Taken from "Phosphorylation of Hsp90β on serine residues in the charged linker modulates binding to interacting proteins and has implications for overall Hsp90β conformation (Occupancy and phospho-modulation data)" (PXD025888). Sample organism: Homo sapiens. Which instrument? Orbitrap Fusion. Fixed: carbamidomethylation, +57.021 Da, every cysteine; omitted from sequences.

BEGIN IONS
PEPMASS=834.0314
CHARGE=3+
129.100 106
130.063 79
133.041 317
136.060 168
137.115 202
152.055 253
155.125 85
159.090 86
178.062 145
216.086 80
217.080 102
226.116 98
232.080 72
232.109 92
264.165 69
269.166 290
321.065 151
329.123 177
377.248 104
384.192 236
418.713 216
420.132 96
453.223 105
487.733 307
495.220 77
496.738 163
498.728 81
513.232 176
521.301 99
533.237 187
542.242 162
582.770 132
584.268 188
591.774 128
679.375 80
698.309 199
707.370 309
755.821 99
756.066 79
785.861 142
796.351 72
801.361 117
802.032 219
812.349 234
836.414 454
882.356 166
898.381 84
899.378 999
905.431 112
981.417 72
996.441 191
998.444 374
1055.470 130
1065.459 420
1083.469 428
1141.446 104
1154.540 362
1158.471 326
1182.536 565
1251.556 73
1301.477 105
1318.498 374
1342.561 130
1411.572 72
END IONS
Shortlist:
#1 R(+10.01)PIGSWECSVCCVSNNAEDNK(+8.01) (99%)
Molecular formula: C87[13C]12H156N26[15N]6O37S3 | Monoisotopic mass: 2499.0696 Da | Intensity explained: 75% | Cleavages seen: 18 of 20 | Organism: Homo sapiens | Precursor neutral mass: 2499.072 Da
Peak annotations: y8 (899.378), b10 (1182.536), b7 (836.414), b9 (1083.469), b9-H2O (1065.459), y9 (998.444), y11 (1318.498), a10 (1154.540), y10 (1158.471), Imm-C(cam) (133.041), b6 (707.370), y2 (269.166), y3 (384.192), y7 (812.349), b7++ (418.713), y1-H2O (137.115), y6 (698.309), b8 (996.441), y5 (584.268), b9-H2O++ (533.237), y4 (513.232), y8-NH3 (882.356), b9++ (542.242), internal CC (321.065), b10-H2O++ (582.770), b11 (1342.561), a9 (1055.470), b10++ (591.774), y11-NH3 (1301.477), b3 (377.248), y10-NH3 (1141.446), b5 (521.301), internal VCC (420.132), Imm-W (159.090), y1 (155.125), b8++ (498.728), a6 (679.375), y4-H2O (495.220), y9-NH3 (981.417), b2 (264.165)